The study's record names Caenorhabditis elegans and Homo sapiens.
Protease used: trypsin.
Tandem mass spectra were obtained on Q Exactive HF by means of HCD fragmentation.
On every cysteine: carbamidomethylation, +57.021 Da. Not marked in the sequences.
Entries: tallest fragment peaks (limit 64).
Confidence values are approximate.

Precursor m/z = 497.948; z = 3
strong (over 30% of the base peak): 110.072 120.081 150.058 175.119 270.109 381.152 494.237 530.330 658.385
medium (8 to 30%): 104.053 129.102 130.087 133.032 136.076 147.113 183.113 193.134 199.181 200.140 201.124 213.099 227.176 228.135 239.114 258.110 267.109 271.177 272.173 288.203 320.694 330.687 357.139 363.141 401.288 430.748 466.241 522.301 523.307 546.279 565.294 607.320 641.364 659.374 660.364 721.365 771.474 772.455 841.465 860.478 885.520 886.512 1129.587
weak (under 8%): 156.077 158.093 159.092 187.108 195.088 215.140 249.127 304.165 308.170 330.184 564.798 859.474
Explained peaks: 175.12: y1 +R; 288.20: y2 +I; 401.29: y3 +I; 530.33: y4 +E; 658.39: y5 +Q; 771.47: y6 +I; 885.52: y7 +N; 267.11: b2 +HE; 381.15: b3 +N; 494.24: b4 +I; 607.32: b5 +I; 304.17: b5^2+; 721.37: b6 +N; 546.28: b9^2+ +IQE; 158.09: y1-NH3; 271.18: y2-NH3; 641.36: y5-NH3; 320.69: y5-H2O^2+; 363.14: b3-H2O; 239.11: a2; 466.24: a4; 199.18: internal II-CO; 200.14: internal NI-CO; 227.18: internal II; 228.14: internal NI; 258.11: internal QE; 110.07: imm H
Best hit: HENIINIQEIIR (secure)
Elemental formula: C65H110N20O20; Bonds covered: 10 of 11; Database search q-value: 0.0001; From protein: Mitogen-activated protein kinase mpk-1 (mpk-1, P39745); Protein positions: 151-162; Precursor neutral mass: 1490.822 Da